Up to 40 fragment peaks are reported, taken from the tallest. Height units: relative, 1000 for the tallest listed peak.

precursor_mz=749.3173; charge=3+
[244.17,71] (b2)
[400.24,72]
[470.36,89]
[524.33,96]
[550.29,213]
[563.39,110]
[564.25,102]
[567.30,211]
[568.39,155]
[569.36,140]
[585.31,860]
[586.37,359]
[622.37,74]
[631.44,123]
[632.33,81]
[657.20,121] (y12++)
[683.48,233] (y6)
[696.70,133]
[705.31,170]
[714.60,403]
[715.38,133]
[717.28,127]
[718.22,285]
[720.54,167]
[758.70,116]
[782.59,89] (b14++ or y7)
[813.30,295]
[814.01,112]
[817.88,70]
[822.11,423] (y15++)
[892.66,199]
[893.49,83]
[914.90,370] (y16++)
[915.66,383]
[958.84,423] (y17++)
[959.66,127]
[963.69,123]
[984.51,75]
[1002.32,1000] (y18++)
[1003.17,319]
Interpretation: DQSSWQNSDASQ[+0.9840]EVGGHQER 65% / DQSSWQ[+0.9840]NSDASQEVGGHQER 10% / DQSSWQN[+0.9840]SDASQEVGGHQER 10%

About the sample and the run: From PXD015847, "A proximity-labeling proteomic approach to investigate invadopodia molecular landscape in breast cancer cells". Sample species: Homo sapiens. BioID proximity biotinylation was used to map the in-cell neighbours of the invadopodia protein Tks5 in MDA-MB-231 breast cancer cells seeded on gelatin. Biotinylated proteins captured from cells expressing full-length Tks5-BirA*, PX-domain-deleted Tks5-BirA* (short form, not localized to invadopodia) or BirA* alone were compared by label-free quantification, with biological duplicates each injected three times. Experimental condition: strain: MDA-MB-231; material: cells; extract: avidin pulldown of biotinylated proteins. The digesting enzyme was trypsin. Acquired on LTQ Orbitrap Velos. Expect fragment mass errors of up to 0.5 m/z.